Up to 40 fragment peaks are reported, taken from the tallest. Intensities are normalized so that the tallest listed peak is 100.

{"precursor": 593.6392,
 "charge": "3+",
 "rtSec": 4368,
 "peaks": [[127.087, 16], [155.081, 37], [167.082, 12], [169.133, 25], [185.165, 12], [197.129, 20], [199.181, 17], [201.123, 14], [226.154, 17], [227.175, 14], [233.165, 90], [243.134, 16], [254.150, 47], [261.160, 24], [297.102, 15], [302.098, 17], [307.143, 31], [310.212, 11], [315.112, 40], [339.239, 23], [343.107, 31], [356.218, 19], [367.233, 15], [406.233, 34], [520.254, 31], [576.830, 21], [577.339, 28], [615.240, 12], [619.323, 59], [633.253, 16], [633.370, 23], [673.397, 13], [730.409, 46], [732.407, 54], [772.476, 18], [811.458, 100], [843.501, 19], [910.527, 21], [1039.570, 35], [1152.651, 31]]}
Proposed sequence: EMAETAITSLIVNVC[Carbamidomethyl]K
Match probability: 90%
Other contenders: none
Molecular formula: C75H131N19O26S2 | Precursor error: +0.2 ppm | Matched intensity: 18% | Cleavages seen: 5 of 15 | Neutral mass: 1777.896 Da
Fragment matches: 307.143 y2, 520.254 y4, 619.323 y5, 732.407 y6, 633.253 b6, 615.240 b6-H2O

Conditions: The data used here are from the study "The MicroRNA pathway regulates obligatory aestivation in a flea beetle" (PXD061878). Sample: Psylliodes chrysocephalus. Sample conditions: material: whole body, adult females (pool of 4). Proteolytic enzyme: trypsin. MS2 spectra: HCD, acquired on Q Exactive.